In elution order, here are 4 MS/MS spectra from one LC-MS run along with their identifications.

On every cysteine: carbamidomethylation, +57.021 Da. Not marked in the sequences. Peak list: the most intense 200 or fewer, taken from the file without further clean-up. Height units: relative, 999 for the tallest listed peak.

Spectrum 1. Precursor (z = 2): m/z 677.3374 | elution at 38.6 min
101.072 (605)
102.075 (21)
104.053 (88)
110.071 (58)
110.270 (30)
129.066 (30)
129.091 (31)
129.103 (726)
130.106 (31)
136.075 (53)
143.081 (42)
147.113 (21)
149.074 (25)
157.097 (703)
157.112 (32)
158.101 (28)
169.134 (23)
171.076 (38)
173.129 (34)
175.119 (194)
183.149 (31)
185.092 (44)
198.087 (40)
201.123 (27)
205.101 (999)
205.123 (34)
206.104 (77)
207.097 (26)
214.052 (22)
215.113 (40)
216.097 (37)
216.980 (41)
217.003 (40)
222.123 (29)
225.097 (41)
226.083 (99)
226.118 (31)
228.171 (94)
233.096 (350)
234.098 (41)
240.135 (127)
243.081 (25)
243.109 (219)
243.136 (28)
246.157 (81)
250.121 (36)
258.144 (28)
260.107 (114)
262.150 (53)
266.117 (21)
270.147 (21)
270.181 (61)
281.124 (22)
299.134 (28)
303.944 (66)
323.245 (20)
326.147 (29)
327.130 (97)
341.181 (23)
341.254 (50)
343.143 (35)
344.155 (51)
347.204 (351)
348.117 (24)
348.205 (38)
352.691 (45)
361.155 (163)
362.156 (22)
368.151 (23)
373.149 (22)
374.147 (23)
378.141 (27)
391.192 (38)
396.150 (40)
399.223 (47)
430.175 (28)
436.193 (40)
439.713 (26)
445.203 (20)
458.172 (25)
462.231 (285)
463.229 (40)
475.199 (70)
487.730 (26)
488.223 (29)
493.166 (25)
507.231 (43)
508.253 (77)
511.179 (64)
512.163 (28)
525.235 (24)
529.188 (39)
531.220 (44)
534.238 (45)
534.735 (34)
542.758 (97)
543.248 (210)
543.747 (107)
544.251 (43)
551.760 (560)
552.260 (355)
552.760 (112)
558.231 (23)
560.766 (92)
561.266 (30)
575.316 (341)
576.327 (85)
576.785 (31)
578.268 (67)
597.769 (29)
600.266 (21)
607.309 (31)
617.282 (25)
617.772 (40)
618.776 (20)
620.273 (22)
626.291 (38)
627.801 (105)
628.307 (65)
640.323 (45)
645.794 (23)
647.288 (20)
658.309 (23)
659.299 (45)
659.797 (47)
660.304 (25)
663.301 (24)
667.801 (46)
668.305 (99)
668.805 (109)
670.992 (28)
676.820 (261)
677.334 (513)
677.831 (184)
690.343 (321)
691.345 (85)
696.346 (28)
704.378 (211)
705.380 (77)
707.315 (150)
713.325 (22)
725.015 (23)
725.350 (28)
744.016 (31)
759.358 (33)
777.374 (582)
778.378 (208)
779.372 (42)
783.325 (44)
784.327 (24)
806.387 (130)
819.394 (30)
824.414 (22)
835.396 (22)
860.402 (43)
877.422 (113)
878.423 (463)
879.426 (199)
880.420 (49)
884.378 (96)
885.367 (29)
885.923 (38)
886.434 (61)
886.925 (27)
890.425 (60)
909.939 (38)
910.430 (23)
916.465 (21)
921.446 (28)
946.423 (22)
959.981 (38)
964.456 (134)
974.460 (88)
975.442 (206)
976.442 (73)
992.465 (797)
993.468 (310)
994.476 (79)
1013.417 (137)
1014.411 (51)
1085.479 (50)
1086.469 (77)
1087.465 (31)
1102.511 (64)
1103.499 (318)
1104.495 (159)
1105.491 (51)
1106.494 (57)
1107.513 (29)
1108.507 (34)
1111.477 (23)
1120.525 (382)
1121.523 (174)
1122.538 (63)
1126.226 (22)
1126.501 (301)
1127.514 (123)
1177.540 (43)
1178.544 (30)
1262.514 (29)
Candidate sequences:
* VKLETYNDESR	0.90
Matched intensity: 11%
Bonds covered: 8 of 10
Order not shown by the fragments: Y6-D8
Peaks accounted for: 175.12 y1; 262.15 y2; 391.19 y3; 783.33 y6; 884.38 y7; 1013.42 y8; 1126.50 y9; 627.80 y10^2+; 228.17 b2; 341.25 b3; 323.25 b3-H2O; 677.33 prec^2+; 136.08 imm(Y); 628.31 y10^2+ isotope; 677.83 prec^2+ isotope; 784.33 y6 isotope; 1127.51 y9 isotope
Apparently also in the isolation window: AATM(+15.99)SAVEAATCR, charge 2, m/z 677.81; its peaks: 143.08 b2; 507.23 y4; 578.27 y5; 707.32 y6; 806.39 y7; 877.42 y8; 964.46 y9

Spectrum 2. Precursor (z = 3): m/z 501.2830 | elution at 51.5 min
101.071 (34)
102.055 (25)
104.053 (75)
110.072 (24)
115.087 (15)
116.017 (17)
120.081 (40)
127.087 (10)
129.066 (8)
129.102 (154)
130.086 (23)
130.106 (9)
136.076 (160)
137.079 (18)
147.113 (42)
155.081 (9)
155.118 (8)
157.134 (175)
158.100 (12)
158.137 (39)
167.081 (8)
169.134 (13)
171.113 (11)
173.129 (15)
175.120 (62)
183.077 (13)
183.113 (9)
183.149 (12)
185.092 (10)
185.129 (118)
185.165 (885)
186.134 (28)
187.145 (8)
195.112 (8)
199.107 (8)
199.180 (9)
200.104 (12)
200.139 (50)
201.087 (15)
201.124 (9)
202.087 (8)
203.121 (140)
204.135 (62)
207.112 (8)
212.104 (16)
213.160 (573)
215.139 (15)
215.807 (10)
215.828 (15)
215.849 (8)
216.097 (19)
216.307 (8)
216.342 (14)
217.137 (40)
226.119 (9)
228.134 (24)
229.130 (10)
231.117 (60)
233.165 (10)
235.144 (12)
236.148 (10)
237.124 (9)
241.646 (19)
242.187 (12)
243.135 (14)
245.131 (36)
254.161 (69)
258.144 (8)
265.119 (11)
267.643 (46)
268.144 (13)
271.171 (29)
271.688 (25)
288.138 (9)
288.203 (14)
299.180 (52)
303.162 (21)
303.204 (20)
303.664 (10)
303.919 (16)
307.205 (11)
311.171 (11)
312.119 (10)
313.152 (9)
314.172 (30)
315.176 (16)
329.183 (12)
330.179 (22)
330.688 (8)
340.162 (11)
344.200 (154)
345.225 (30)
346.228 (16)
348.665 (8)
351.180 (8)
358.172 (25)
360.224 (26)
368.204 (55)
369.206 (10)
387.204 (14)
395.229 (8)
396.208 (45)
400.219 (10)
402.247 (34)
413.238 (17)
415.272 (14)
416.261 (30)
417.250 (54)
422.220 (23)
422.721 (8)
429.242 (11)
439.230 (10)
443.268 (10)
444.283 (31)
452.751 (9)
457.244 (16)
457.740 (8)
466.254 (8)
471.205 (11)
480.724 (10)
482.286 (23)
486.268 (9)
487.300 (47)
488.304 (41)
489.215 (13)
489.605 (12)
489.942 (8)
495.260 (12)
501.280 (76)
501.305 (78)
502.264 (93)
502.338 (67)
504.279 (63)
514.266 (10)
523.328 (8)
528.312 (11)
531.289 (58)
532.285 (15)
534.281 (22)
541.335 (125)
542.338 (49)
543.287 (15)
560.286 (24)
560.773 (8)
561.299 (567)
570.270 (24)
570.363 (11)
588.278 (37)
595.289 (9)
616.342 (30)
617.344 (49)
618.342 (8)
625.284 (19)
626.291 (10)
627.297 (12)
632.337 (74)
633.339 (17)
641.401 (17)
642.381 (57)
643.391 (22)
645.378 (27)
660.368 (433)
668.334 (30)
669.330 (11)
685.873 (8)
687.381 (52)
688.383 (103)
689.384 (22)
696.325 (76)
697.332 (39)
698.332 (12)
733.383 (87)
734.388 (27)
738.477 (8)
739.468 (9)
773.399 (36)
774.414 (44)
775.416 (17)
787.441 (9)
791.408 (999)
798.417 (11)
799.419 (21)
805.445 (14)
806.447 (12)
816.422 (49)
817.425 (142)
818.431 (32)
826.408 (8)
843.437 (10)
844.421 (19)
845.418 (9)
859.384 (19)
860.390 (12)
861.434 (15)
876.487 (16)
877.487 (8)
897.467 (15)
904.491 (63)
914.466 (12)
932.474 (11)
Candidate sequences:
* LKNTLAQTTENLR	0.90
Matched intensity: 8%
Bonds covered: 9 of 12
Order not shown by the fragments: L1-K2, N3-L5
Peaks accounted for: 175.12 y1; 288.20 y2; 402.25 y3; 531.29 y4; 632.34 y5; 733.38 y6; 861.43 y7; 932.47 y8; 242.19 b2; 570.36 b5; 641.40 b6; 514.27 y4-NH3; 843.44 y7-H2O; 844.42 y7-NH3; 422.22 y7-H2O^2+; 914.47 y8-H2O; 457.74 y8-H2O^2+; 685.87 y12-H2O^2+; 501.28 prec^3+; 101.07 imm(Q); 102.06 imm(E); 422.72 y7-H2O^2+ isotope; 633.34 y5 isotope; 734.39 y6 isotope; 845.42 y7-NH3 isotope
Apparently also in the isolation window: RPNPCAYTPPSLK, charge 3, m/z 500.93; its peaks: 147.11 y1; 254.16 b2; 368.20 b3; 444.28 y4; 541.34 y5; 625.28 b5; 642.38 y6; 696.33 b6; 805.45 y7; 859.38 b7; 876.49 y8

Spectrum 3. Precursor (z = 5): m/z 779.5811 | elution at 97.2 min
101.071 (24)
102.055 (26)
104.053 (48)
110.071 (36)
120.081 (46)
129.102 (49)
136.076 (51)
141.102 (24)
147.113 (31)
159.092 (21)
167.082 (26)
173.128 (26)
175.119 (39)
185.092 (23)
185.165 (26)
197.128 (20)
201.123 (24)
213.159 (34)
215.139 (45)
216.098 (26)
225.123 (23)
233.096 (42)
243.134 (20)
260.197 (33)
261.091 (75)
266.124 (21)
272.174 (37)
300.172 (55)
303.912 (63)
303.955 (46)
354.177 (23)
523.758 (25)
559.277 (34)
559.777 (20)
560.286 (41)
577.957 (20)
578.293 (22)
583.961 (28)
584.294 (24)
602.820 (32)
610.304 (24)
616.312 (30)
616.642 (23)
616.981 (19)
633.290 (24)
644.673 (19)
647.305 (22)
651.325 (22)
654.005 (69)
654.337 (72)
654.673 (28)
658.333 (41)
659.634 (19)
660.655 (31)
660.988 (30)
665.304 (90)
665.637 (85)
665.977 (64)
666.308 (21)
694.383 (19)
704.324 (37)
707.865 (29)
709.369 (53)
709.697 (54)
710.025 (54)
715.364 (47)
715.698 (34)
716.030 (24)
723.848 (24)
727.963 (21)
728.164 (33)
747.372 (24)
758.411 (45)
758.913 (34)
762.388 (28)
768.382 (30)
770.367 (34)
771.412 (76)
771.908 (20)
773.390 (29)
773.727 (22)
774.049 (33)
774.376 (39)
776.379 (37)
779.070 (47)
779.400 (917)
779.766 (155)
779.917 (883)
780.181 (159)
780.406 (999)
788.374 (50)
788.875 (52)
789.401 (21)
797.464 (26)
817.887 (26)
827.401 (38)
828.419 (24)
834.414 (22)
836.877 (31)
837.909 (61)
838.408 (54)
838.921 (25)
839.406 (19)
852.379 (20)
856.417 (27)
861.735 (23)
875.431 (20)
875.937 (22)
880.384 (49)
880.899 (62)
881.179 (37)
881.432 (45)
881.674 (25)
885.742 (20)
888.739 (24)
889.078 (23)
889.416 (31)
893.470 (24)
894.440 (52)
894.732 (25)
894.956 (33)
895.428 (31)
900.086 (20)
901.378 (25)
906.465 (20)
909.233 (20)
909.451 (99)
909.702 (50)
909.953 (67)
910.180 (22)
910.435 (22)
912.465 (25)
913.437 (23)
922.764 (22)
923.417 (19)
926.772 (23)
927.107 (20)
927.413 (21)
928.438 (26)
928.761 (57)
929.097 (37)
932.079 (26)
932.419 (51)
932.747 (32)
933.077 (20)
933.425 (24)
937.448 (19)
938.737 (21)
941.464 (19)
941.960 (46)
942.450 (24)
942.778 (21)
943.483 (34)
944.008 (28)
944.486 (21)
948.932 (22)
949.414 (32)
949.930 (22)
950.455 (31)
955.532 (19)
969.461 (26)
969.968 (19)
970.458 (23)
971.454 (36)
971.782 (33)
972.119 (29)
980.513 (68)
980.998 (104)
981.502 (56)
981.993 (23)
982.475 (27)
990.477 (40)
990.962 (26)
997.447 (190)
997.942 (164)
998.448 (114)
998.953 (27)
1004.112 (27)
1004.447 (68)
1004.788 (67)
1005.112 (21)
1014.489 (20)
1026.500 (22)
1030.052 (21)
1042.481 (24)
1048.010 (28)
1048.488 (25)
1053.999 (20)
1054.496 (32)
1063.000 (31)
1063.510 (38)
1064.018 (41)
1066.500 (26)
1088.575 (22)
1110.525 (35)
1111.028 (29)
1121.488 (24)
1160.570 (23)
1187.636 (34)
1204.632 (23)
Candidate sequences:
* MEIVDHALHALTDEVIIPHSGWEREPNEDCKPR	0.90
Matched intensity: 19%
Bonds covered: 16 of 32
Order not shown by the fragments: M1-E2, I3-L8, T12-D13, G21-D29, C30-K31
Peaks accounted for: 175.12 y1; 272.17 y2; 560.29 y4; 836.88 y13^2+; 880.38 y14^2+; 948.93 y15^2+; 997.45 y16^2+; 665.30 y16^3+; 1054.00 y17^2+; 1110.53 y18^2+; 888.74 y22^3+; 261.09 b2; 909.45 b8; 523.76 b9^2+; 559.28 b10^2+; 723.85 b13^2+; 788.37 b14^2+; 837.91 b15^2+; 894.44 b16^2+; 901.38 y7-NH3; 233.10 a2; 102.06 imm(E); 104.05 imm(M); 110.07 imm(H); 159.09 imm(W); 559.78 b10^2+ isotope; 665.64 y16^3+ isotope; 665.98 y16^3+ 2nd isotope; 666.31 y16^3+ 3rd isotope; 788.88 b14^2+ isotope; 838.41 b15^2+ isotope; 889.08 y22^3+ isotope; 889.42 y22^3+ 2nd isotope; 997.94 y16^2+ isotope; 998.45 y16^2+ 2nd isotope; 998.95 y16^2+ 3rd isotope; 1054.50 y17^2+ isotope; 1111.03 y18^2+ isotope

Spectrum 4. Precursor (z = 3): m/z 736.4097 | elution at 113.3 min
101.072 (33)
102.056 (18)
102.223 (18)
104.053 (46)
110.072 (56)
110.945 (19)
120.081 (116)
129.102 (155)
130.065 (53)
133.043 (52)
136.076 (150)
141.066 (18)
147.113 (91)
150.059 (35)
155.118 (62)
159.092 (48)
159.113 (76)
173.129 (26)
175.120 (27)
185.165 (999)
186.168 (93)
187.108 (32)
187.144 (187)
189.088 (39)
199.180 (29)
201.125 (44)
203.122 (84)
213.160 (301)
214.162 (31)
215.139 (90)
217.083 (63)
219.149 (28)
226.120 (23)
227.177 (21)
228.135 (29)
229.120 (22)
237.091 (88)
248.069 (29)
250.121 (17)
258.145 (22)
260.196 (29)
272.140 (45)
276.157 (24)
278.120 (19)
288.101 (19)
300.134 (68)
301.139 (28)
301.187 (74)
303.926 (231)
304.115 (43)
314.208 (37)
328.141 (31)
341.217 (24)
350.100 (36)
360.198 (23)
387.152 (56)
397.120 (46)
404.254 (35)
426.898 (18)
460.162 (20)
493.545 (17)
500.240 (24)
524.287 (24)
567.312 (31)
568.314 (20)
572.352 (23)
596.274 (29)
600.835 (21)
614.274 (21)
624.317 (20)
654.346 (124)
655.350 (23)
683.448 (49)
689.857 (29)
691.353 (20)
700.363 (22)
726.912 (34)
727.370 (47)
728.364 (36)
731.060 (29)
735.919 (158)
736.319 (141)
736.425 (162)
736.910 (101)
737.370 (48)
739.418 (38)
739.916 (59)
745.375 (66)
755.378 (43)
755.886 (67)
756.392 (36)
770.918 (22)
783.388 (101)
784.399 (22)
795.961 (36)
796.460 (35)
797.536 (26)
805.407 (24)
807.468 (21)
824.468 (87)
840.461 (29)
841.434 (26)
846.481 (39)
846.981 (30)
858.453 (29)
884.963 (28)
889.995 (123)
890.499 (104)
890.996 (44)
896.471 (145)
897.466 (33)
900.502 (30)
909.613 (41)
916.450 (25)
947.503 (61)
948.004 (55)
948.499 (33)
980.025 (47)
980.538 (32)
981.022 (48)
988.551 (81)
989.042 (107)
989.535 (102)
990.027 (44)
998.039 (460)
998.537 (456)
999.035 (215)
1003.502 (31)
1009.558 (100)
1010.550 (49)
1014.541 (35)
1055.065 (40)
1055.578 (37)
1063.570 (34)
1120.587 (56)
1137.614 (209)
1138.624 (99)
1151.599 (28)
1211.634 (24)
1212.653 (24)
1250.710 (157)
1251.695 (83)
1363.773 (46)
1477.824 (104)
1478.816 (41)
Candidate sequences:
* VITDSTLNLIQLLESYKEK	0.99
Matched intensity: 58%
Bonds covered: 17 of 18
Order not shown by the fragments: V1-I2
Peaks accounted for: 147.11 y1; 276.16 y2; 404.25 y3; 567.31 y4; 654.35 y5; 783.39 y6; 896.47 y7; 1009.56 y8; 1137.61 y9; 1250.71 y10; 1363.77 y11; 1477.82 y12; 739.42 y12^2+; 795.96 y13^2+; 846.48 y14^2+; 890.00 y15^2+; 947.50 y16^2+; 998.04 y17^2+; 213.16 b2; 314.21 b3; 129.10 y1-H2O; 258.15 y2-H2O; 1120.59 y9-NH3; 989.04 y17-H2O^2+; 185.17 a2; 187.14 internal IT-CO; 189.09 internal ST; 199.18 internal LI-CO; 215.14 internal IT; 217.08 internal TD; 227.18 internal LI; 228.14 internal LN; 304.12 internal TDS; 341.22 internal LNL; 101.07 imm(Q); 102.06 imm(E); 136.08 imm(Y); 186.17 a2 isotope; 214.16 b2 isotope; 568.31 y4 isotope; 655.35 y5 isotope; 739.92 y12^2+ isotope; 796.46 y13^2+ isotope; 846.98 y14^2+ isotope; 890.50 y15^2+ isotope; 891.00 y15^2+ 2nd isotope; 948.00 y16^2+ isotope; 948.50 y16^2+ 2nd isotope; 989.54 y17-H2O^2+ isotope; 998.54 y17^2+ isotope; 999.04 y17^2+ 2nd isotope; 1138.62 y9 isotope; 1478.82 y12 isotope

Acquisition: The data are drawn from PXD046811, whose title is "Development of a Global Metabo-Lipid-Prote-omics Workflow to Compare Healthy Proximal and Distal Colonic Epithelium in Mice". Source species: Mus musculus. The sample: genotype: wild type; health: healthy. The digest was prepared with trypsin. Instrument: Q Exactive HF-X, HCD.